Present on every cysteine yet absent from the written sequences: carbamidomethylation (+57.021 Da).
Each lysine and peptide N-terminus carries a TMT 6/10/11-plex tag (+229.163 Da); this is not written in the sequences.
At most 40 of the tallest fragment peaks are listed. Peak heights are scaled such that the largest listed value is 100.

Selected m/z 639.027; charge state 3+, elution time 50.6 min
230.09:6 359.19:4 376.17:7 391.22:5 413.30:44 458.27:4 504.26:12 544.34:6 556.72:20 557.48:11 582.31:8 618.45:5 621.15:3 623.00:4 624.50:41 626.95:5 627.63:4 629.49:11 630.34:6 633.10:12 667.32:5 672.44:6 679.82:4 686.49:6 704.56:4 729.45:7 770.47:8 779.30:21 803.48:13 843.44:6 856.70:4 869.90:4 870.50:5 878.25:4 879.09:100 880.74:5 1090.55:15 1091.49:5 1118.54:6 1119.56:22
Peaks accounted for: -
Peptide matches: no reliable match
Observed mass: 1914.059 Da

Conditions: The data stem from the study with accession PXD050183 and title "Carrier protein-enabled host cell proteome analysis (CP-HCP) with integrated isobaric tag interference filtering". The sample comes from Escherichia coli. The sample: strain: DH5-alpha; material: cell lysate digest; medium: LB broth. Proteins were digested with trypsin. Note that the data were acquired on Orbitrap Fusion with CID fragmentation. Fragment tolerance: 0.5 m/z.